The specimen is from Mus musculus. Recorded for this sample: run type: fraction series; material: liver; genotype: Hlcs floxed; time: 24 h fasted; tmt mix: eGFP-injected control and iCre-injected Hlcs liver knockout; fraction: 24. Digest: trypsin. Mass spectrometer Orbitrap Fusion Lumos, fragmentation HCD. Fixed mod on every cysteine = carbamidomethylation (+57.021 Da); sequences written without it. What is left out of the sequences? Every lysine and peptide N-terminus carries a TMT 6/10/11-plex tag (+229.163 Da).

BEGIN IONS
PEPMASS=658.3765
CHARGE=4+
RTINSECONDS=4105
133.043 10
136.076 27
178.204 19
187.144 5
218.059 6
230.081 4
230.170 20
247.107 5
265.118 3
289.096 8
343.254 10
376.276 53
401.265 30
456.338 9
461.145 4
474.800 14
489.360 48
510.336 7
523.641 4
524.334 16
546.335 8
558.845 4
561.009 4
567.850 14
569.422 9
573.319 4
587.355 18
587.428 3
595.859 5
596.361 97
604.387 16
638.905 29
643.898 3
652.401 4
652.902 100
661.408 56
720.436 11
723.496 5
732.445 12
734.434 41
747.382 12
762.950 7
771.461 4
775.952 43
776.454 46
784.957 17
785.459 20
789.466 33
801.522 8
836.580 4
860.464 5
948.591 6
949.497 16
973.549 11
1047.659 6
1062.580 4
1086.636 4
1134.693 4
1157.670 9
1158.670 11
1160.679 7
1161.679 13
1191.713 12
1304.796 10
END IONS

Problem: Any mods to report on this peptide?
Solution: None to report.

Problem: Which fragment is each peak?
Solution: y1 +K = 376.276; y2 +I = 489.360; y3 +D = 604.387; y4 +G = 661.408; y5 +A = 732.445; y6 +G = 789.466; y7 +C = 949.497; y8 +L = 1062.580; b1 +K = 587.428; b3 +VD = 801.522; b3^2 = 401.265; b4 +F = 948.591; b4^2 = 474.800; b5 +V = 1047.659; b5^2 = 524.334; b6 +S = 1134.693; b6^2 = 567.850; b7 +G = 1191.713; b7^2 = 596.361; b8 +L = 1304.796; b8^2 = 652.902; b9^2 +Y = 734.434; b10^2 +T = 784.957; y3-NH3 = 587.355; y6-H2O = 771.461; b6-H2O^2 = 558.845; b8-H2O^2 = 643.898; b10-H2O^2 = 775.952; internal-CG = 218.059; internal-YT-H2O = 247.107; internal-YT = 265.118; internal-CGA = 289.096; immonium C(cam) = 133.043; immonium Y = 136.076; cleaved tag = 230.170; b10-H2O^2 isotope = 776.454; b10^2 isotope = 785.459

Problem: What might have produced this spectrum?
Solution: KVDFVSGLYTLCGAGDIK
Probability correct: 0.99
Apparently also in the isolation window: LILPGLMSSR [z=2] - b2 = 456.338; b3 = 569.422; b5 = 723.496; y7 = 747.382; b6 = 836.580; y8 = 860.464; y9 = 973.549